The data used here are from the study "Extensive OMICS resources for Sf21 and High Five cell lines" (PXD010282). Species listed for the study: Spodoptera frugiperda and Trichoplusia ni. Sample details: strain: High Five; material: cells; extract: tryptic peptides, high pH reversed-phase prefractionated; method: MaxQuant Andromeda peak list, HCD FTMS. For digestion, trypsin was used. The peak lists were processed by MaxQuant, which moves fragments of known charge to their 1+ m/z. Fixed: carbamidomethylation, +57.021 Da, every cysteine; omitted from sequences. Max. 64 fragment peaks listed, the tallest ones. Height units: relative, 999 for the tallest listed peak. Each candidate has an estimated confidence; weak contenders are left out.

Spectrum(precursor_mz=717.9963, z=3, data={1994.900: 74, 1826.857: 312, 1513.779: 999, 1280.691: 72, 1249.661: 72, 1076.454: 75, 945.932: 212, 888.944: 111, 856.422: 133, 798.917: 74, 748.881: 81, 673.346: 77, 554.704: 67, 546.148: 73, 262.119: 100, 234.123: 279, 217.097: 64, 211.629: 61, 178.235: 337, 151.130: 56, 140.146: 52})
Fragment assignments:
ion	m/z
a2	234.12
b2	262.12
y13++	673.35
y15-NH3++	748.88
y18++	945.93
y15	1513.78
y18-CH4SO	1826.86
Possible peptides: {"NFDDM(+15.99)PASRPGSSDTSARPK": "60%"}
Observed mass: 2150.967 Da